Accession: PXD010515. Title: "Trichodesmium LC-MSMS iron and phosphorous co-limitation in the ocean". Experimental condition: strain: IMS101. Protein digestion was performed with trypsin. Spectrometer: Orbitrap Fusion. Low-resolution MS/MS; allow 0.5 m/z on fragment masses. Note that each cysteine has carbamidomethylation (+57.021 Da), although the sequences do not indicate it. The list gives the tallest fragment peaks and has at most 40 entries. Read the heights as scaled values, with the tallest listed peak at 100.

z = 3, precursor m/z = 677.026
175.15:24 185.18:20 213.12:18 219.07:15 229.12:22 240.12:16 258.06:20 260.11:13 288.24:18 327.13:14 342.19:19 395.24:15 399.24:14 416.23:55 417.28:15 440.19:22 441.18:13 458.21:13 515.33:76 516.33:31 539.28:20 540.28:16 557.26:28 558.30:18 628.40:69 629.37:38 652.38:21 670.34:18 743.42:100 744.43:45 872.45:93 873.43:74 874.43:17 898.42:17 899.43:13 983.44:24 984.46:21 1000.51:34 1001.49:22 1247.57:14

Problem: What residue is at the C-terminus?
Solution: Arginine (R)

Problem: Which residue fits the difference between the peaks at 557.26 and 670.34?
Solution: It works out to 113.08, which fits leucine or isoleucine (L/I) (residue mass 113.08).

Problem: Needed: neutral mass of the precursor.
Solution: That works out to 2028.056 Da: (m/z − 1.00728) × 3.

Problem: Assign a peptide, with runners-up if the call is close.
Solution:
1) VLEQSIIDMQEDLVQLR, probability 0.99

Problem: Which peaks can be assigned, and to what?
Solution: {"y1": 175.15, "a2": 185.18, "b2": 213.12, "y4^2+": 258.06, "y2": 288.24, "b3": 342.19, "y3-17": 399.24, "y3": 416.23, "y3 isotope": 417.28, "y4": 515.33, "y4 isotope": 516.33, "b5-18": 539.28, "b5": 557.26, "y5": 628.40, "b6-18": 652.38, "b6": 670.34, "y6": 743.42, "y6 isotope": 744.43, "y7": 872.45, "b8": 898.42, "y8": 1000.51, "y8 isotope": 1001.49}

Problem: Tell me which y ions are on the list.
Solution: y1, y2, y3, y4, y5, y6, y7 and y8.

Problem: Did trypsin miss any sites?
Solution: Zero.